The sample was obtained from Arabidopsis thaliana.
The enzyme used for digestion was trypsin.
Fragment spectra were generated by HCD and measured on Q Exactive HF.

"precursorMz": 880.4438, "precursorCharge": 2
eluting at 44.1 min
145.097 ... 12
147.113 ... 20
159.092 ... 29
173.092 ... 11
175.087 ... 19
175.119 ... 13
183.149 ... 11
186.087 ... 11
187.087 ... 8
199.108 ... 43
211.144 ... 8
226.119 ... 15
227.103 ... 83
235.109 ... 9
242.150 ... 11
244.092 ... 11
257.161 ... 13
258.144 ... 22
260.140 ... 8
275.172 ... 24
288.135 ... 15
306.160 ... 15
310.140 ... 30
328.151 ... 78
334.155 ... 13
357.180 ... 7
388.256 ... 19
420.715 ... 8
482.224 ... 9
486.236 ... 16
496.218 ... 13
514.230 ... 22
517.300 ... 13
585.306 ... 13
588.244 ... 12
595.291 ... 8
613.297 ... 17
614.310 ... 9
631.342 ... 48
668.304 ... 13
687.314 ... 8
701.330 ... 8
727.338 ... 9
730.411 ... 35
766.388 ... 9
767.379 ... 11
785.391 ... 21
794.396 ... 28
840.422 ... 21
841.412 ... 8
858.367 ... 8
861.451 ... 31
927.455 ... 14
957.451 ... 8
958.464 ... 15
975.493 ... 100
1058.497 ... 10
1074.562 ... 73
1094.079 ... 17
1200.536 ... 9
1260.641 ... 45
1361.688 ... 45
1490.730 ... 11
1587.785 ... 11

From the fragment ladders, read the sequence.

At charge 2+, a precursor m/z of 880.4438 gives a neutral mass of 1758.873 Da.

We read the y series from the C-terminus, starting from water plus a proton (19.018):
y1 147.113: +128.095 = K
y2 275.172: +128.059 = Q
y3 388.256: +113.084 = L/I
y4 517.300: +129.044 = E
y5 631.342: +114.042 = N
y6 730.411: +99.069 = V
y7 861.451: +131.040 = M
y8 975.493: +114.042 = N
y9 1074.562: +99.069 = V
y10 1260.641: +186.079 = W
y11 1361.688: +101.047 = T
y12 1490.730: +129.042 = E
y13 1587.785: +97.055 = P
The gap from the last y ion to the whole peptide (MH+) is 172.10, which corresponds to a gap that fits A + T (order open)

b fragments, read from the N-terminus, starting with one proton (1.007):
b2 173.092: +172.085 = a gap that fits A + T (order open)
b(n) 785.391: +612.299 = a gap of unknown composition

Result: <gap 172.085>PETWVNMVNELQK, incomplete where a mass is shown. Leu and Ile weigh the same, so both are written L.

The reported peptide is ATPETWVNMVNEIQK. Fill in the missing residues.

172.085 Da is AT, whose residues add up to 172.085.
Peptide mass: 1758.861 Da (calculated).

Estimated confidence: 99%
Peaks accounted for: {"a2": 145.097, "y1": 147.113, "imm. W": 159.092, "b2": 173.092, "internal TP": 199.108, "internal PE": 227.103, "a3": 242.150, "internal NE": 244.092, "y2-H2O": 257.161, "y2-NH3": 258.144, "internal TW-CO": 260.140, "y2": 275.172, "internal TW": 288.135, "internal TPE-H2O": 310.140, "internal TPE": 328.151, "y3": 388.256, "b5-H2O": 482.224, "internal PETW": 514.230, "y4": 517.300, "internal PETWV": 613.297, "y5-NH3": 614.310, "y5": 631.342, "b6-H2O": 668.304, "internal PETWVN": 727.338, "y6": 730.411, "b7-H2O": 767.379, "b7": 785.391, "y13^2": 794.396, "y7": 861.451, "y8-NH3": 958.464, "y8": 975.493, "y9": 1074.562, "y10": 1260.641, "y11": 1361.688, "y12": 1490.730, "y13": 1587.785}